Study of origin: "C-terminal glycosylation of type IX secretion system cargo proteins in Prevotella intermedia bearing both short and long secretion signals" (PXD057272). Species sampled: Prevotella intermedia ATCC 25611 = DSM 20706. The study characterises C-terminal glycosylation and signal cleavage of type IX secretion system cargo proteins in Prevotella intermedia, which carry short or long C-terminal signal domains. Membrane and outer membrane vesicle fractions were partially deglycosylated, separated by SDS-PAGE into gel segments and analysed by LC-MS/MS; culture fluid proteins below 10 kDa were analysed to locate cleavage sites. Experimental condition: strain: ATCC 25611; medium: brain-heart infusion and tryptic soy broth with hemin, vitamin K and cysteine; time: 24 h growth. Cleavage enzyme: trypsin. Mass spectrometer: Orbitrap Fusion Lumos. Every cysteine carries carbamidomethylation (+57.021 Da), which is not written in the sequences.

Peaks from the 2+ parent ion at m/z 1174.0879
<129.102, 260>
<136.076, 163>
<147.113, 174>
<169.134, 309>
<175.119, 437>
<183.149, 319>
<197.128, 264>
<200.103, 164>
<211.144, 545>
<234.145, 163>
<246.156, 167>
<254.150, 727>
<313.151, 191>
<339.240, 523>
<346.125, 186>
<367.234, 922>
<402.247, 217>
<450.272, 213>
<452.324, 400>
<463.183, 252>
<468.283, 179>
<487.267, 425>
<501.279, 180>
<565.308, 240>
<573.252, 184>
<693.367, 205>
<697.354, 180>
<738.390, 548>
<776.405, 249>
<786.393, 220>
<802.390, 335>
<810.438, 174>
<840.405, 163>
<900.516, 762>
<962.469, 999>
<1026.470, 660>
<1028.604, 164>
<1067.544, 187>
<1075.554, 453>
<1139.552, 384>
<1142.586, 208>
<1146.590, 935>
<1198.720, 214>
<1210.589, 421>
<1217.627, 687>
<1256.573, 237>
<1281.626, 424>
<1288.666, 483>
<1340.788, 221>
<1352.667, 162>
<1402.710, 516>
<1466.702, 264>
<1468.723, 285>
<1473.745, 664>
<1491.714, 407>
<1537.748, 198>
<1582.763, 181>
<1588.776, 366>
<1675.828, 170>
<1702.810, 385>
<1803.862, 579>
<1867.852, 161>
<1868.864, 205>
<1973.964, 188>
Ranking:
- IPVGLTNDANAAAIGEM[+15.9949]QYGVAR | 99%
Modified residues: oxidation on M17
Calculated mass: 2346.1638 Da
Matched intensity: 65%
Measured neutral mass: 2346.161 Da
Order not fixed by the main ion series: I1-P2, V3-G4, T6-D8, G15-E16, G20-V21
Assignments: 962.469 (y(9)-CH4SO), 1146.590 (y(11)-CH4SO), 367.234 (b(4)), 254.150 (internal-PVG), 1217.627 (y(12)-CH4SO), 1473.745 (y(15)-CH4SO), 1026.470 (y(9)), 1803.862 (y(18)-CH4SO), 211.144 (b(2)), 339.240 (a(4)), 1402.710 (y(14)-CH4SO), 1288.666 (y(13)-CH4SO), 1075.554 (y(10)-CH4SO), 175.119 (y(1)), 1281.626 (y(12)), 1210.589 (y(11)), 1702.810 (y(17)-CH4SO), 1139.552 (y(10)), 1588.776 (y(16)-CH4SO), 183.149 (a(2)), 1466.702 (y(14)), 776.405 (y(7)-CH4SO), 565.308 (y(5)), 402.247 (y(4)), 693.367 (y(6)), 1868.864 (y(18) 13C), 1537.748 (y(15)), 1973.964 (y(20)-CH4SO), 468.283 (internal-PVGLT), 810.438 (b(8)), 246.156 (y(2)), 840.405 (y(7)), 136.076 (imm Y), 1352.667 (y(13)), 1867.852 (y(18))